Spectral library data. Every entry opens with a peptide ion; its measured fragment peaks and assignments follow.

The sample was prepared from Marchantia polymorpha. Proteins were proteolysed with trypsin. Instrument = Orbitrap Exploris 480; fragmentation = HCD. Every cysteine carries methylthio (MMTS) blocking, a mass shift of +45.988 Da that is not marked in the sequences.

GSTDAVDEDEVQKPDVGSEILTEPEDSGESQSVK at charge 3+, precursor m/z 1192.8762
129.102: 49 [y1-18], 129.170: 43, 131.070: 49, 147.113: 38 [y1], 149.081: 34, 228.097: 29 [b3-18], 239.150: 34, 240.134: 50,
245.077: 38 [internal-DE], 257.161: 52 [internal-QK], 288.119: 36 [internal-TDA], 333.213: 34 [y3], 361.135: 57 [b4], 387.187: 40 [internal-TDAV], 396.151: 39, 414.162: 64 [b5-18],
432.171: 114 [b5], 461.272: 43 [y4], 489.145: 28 [internal-DEDE], 513.230: 39 [b6-18], 531.241: 64 [b6], 548.302: 87 [y5], 581.765: 155 [y11^2], 585.252: 75 [internal-PDVGSE],
615.223: 29 [internal-PEDSGE], 646.267: 33 [b7], 698.337: 65, 702.259: 29, 713.341: 35, 734.370: 50 [y7], 775.309: 31 [b8], 811.425: 38,
821.400: 190 [y8], 826.426: 44, 841.406: 28, 890.338: 29 [b9], 921.493: 93, 936.431: 69 [y9], 979.932: 31 [b19^2], 1002.385: 28,
1019.377: 38 [b10], 1065.472: 51 [y10], 1118.447: 45 [b11], 1144.515: 29 [y11-18], 1145.512: 50, 1162.353: 36, 1162.520: 1000 [y11], 1166.069: 34 [y22^2],
1221.579: 46 [y23-17^2], 1246.509: 45 [b12], 1273.554: 62 [y12-18], 1291.561: 153 [y12], 1357.599: 28, 1374.611: 53 [b13], 1392.610: 357 [y13], 1428.625: 47,
1505.698: 158 [y14], 1524.204: 57, 1573.732: 37, 1574.261: 30, 1618.783: 50 [y15], 1685.760: 32 [b16], 1959.845: 32, 2204.029: 38
Conf.: secure, 99%

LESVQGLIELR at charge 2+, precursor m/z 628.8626
120.081: 383, 129.102: 305, 130.086: 112, 131.081: 82, 136.075: 408, 141.065: 100, 141.102: 68, 147.112: 188,
159.076: 70, 159.092: 63, 159.112: 299 [internal-SV-28], 175.119: 257 [y1], 183.149: 306, 186.088: 64 [internal-QG], 187.107: 127 [internal-SV], 189.087: 115 [internal-ES-28],
197.128: 73, 199.071: 157 [internal-ES-18], 200.139: 85 [internal-VQ-28], 211.143: 136, 215.139: 666 [a2], 217.082: 92 [internal-ES], 228.134: 88 [internal-VQ], 243.133: 561 [b2],
250.118: 80, 255.108: 94, 258.145: 61, 282.180: 120, 286.140: 73, 288.203: 272 [y2], 312.154: 379 [b3-18], 315.166: 71 [internal-SVQ],
330.165: 333 [b3], 383.229: 82, 405.745: 112 [y7-18^2], 411.224: 78 [b4-18], 417.244: 163 [y3], 423.224: 99, 430.228: 65, 449.291: 93,
522.292: 63, 530.329: 186 [y4], 539.287: 70 [b5-18], 560.279: 89, 637.318: 95, 643.412: 131 [y5], 653.323: 80, 700.433: 869 [y6],
708.354: 206, 800.523: 86, 810.482: 84 [y7-18], 811.466: 243 [y7-17], 821.441: 161, 828.492: 1000 [y7], 897.577: 61, 915.508: 70,
927.561: 262 [y8], 954.599: 64, 984.505: 67, 997.568: 77 [y9-17], 1014.592: 954 [y9], 1045.608: 61, 1125.624: 69 [y10-18], 1143.636: 124 [y10]
Conf.: secure, 99%

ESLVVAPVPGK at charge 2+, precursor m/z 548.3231
126.055: 18, 129.102: 27 [y1-18], 130.086: 12 [y1-17], 147.112: 60 [y1], 155.081: 13 [internal-PG], 169.097: 17 [internal-AP], 169.133: 52 [internal-PV-28], 171.076: 38,
171.113: 13 [internal-VA], 171.149: 26 [internal-VV-28], 173.092: 20, 173.128: 20 [internal-SL-28], 181.060: 27, 185.164: 63 [internal-LV-28], 186.123: 14 [y2-18], 189.087: 51 [a2],
197.128: 42 [internal-PV], 199.071: 152 [b2-18], 199.144: 24 [internal-VV], 201.123: 23 [internal-SL], 204.134: 75 [y2], 213.159: 42 [internal-LV], 217.081: 107 [b2], 249.157: 20 [y5^2],
266.149: 47, 268.165: 78 [internal-VAP], 270.180: 14 [internal-VVA], 283.176: 49 [y3-18], 284.160: 25 [y3-17], 294.144: 37, 300.191: 20 [internal-SLV], 301.186: 1000 [y3],
312.155: 228 [b3-18], 312.228: 11 [internal-LVV], 330.165: 112 [b3], 339.239: 25, 367.233: 37 [internal-VVAP], 383.228: 77 [y4-17], 400.254: 27 [y4], 401.237: 29 [a4],
411.223: 89 [b4-18], 429.233: 34 [b4], 466.301: 15, 497.307: 179 [y5], 510.290: 20 [b5-18], 550.335: 16, 568.344: 208 [y6], 581.327: 10 [b6-18],
667.412: 244 [y7], 766.480: 104 [y8], 879.563: 24 [y9]
Conf.: secure, 99%

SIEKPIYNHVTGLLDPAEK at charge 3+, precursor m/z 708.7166
129.102: 620 [y1-18], 130.086: 53 [y1-17], 131.070: 112, 136.076: 91 [imm Y], 141.102: 49 [internal-PA-28], 143.118: 103 [internal-GL-28], 147.113: 123 [y1], 149.081: 73,
169.097: 65 [internal-PA], 171.112: 174 [internal-GL], 173.128: 738 [a2], 183.149: 74 [internal-PI-28], 199.107: 139, 201.123: 361 [b2], 211.145: 58 [internal-PI], 227.103: 133,
229.118: 68 [internal-LD], 240.134: 406, 243.133: 75 [internal-IE], 258.144: 189 [y2-18], 276.155: 127 [y2], 298.139: 134 [internal-PAE], 347.192: 56 [y3], 349.182: 47,
355.159: 184, 426.234: 54 [y4-18], 444.244: 1000 [y4], 462.267: 91, 468.244: 60, 519.278: 57, 527.789: 100, 532.779: 51 [b9-18^2],
533.276: 69 [b9-17^2], 541.782: 150 [b9^2], 559.273: 87 [y5], 575.350: 60, 577.323: 68, 625.308: 84 [internal-PIYNH], 646.340: 51, 660.349: 66,
666.015: 55, 670.353: 86 [b12^2], 690.372: 91, 710.372: 84, 724.378: 94 [internal-PIYNHV], 738.873: 62, 739.375: 66, 765.367: 55,
770.876: 82, 771.377: 85, 812.447: 55, 833.941: 169 [y15^2], 834.442: 211 [y15^2 M+1], 840.952: 107 [b15^2], 842.461: 127 [y8], 846.382: 49,
882.444: 50, 928.478: 76 [b8-17], 943.508: 389 [y9], 945.502: 209 [b8], 995.529: 65, 1042.574: 106 [y10], 1179.634: 49 [y11], 1223.637: 149
Conf.: secure, 99%

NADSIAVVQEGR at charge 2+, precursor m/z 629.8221
141.066: 92, 155.117: 17, 158.092: 357 [a2], 169.060: 76 [b2-17], 171.113: 15 [internal-AV], 173.128: 28 [internal-SI-28], 175.119: 71 [y1], 186.087: 428 [b2],
187.071: 16 [internal-AD], 201.123: 21 [internal-SI], 203.066: 47 [internal-DS], 228.134: 24 [internal-VQ], 232.140: 122 [y2], 242.077: 40, 254.150: 28 [internal-SIA-18], 256.093: 30 [internal-ADS-18],
258.109: 14 [internal-QE], 266.077: 30, 267.062: 15, 272.161: 19 [internal-SIA], 274.103: 27 [internal-ADS], 283.104: 30 [b3-18], 284.087: 53 [b3-17], 298.139: 35 [internal-DSI-18],
301.114: 103 [b3], 316.150: 21 [internal-DSI], 341.181: 18, 343.124: 36, 351.166: 14, 353.108: 39, 357.178: 14 [internal-VQE], 361.182: 45 [y3],
369.176: 47, 370.135: 192 [b4-18], 371.116: 39 [b4-17], 371.229: 15 [internal-SIAV], 387.188: 27 [internal-ADSI], 388.145: 129 [b4], 397.171: 17, 438.198: 22,
442.156: 14, 455.224: 37, 466.190: 19, 472.213: 34 [y4-17], 473.236: 23 [a5], 483.219: 32 [b5-18], 484.202: 17 [b5-17], 489.240: 126 [y4],
501.230: 20 [b5], 554.252: 18 [b6-18], 555.238: 27 [b6-17], 571.281: 22 [y5-17], 572.266: 24 [b6], 588.309: 349 [y5], 687.377: 396 [y6], 741.392: 18 [y7-17],
758.414: 1000 [y7], 871.497: 232 [y8], 958.529: 346 [y9], 1055.549: 35 [y10-18], 1056.533: 16 [y10-17], 1073.556: 402 [y10], 1144.594: 19 [y11], 1154.579: 57
Conf.: secure, 99%

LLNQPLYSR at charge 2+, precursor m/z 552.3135
120.081: 54, 129.102: 88, 130.086: 36, 131.070: 33, 132.076: 180, 136.075: 80 [imm Y], 147.113: 67, 149.081: 18,
161.092: 24, 169.133: 22, 171.113: 17, 173.128: 391, 175.119: 97 [y1], 183.113: 27, 183.149: 32 [internal-PL-28], 185.165: 18,
189.087: 20, 199.180: 469 [a2], 201.123: 97, 209.055: 22, 211.144: 51 [internal-PL], 215.139: 28, 226.082: 98, 227.175: 209 [b2],
228.134: 41 [internal-LN], 243.108: 158 [internal-NQ], 245.125: 18 [y2-17], 245.161: 21, 246.181: 30, 262.150: 73 [y2], 318.178: 47 [y5^2], 324.228: 30,
339.167: 18, 341.218: 64 [b3], 356.193: 23 [internal-LNQ], 358.245: 38, 359.265: 25, 373.202: 48 [y6-18^2], 408.187: 37 [y3-17], 421.711: 89,
425.214: 79 [y3], 538.296: 67 [y4], 543.239: 22, 569.400: 89, 617.339: 27 [y5-18], 618.321: 66 [y5-17], 635.350: 1000 [y5], 716.435: 18,
728.371: 17, 739.472: 21, 745.399: 22 [y6-18], 746.382: 75 [y6-17], 763.409: 175 [y6], 803.470: 34, 840.519: 102, 843.401: 21,
860.425: 142 [y7-17], 871.391: 21, 877.451: 611 [y7], 888.417: 36, 904.517: 100, 973.513: 38 [y8-17], 990.536: 78 [y8], 1001.508: 43
Conf.: secure, 99%